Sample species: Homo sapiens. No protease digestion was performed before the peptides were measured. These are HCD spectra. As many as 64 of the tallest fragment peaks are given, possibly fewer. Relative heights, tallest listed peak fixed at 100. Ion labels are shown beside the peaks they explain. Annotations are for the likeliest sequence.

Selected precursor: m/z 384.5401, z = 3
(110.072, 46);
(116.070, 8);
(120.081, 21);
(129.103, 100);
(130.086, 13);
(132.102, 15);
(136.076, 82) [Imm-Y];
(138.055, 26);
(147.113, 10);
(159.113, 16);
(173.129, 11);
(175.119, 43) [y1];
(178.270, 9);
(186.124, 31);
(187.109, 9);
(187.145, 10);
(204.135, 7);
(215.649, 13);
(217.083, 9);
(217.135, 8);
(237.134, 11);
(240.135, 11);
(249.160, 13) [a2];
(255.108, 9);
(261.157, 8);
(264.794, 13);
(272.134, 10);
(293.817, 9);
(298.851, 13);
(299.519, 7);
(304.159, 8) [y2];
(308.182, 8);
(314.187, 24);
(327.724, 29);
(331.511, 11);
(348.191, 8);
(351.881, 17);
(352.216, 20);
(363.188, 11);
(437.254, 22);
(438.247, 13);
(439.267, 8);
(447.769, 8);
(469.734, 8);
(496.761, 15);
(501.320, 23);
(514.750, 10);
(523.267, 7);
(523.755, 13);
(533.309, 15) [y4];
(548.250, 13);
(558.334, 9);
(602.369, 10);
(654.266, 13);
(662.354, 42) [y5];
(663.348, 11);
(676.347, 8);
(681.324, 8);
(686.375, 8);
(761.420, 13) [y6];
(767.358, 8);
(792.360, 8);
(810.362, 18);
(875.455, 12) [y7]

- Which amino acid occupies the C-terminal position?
  Arginine (R).

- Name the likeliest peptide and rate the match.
  1) YINVETKER, 0.99

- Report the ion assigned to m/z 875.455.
  m/z 875.455 corresponds to y7, i.e. the last 7 residues (NVETKER), charge 1+.

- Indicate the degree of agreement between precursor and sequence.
  The error is +0.2 ppm, given a calculated m/z of 384.5400.

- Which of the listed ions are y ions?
  y1, y2, y4, y5, y6 and y7.